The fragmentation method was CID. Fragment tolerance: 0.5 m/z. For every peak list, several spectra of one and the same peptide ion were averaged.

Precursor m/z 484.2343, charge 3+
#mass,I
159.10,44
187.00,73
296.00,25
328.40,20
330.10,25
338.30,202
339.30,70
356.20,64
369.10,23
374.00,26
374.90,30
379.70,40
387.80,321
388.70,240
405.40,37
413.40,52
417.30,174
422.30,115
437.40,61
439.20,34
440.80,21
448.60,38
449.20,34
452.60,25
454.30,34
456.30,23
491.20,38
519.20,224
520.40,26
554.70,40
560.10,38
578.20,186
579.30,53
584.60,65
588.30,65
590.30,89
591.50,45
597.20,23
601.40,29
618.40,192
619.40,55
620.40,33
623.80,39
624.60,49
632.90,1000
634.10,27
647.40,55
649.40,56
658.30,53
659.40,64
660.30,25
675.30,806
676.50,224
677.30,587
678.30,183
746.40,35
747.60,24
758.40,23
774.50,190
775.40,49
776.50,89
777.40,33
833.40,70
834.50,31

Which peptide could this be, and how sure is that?
DAPMYVVGVNEEK
Probability correct: 99%

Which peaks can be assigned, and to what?
y4 = 519.20, y5 = 618.40, y6 = 675.30, y6²⁺ = 338.30, y7 = 774.50, y7²⁺ = 387.80, y11²⁺ = 632.90, b2 = 187.00, b5 = 578.20, b6 = 677.30, b7 = 776.50, b8 = 833.40, b8²⁺ = 417.30, b11²⁺ = 588.30, b7-H2O = 758.40, a2 = 159.10, y5+i = 619.40, b6+i = 678.30, y7+i = 775.40, b7+i = 777.40, b8+i = 834.50

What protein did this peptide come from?
Glyceraldehyde-3-phosphate dehydrogenase 1 (tdh1, P78958), residues 127 to 139.

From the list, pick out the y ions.
y4, y5, y6, y7 and y11.

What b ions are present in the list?
b2, b5, b6, b7, b8 and b11.

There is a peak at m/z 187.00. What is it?
Identity of m/z 187.00: b2 - the first 2 residues (DA), charge 1+.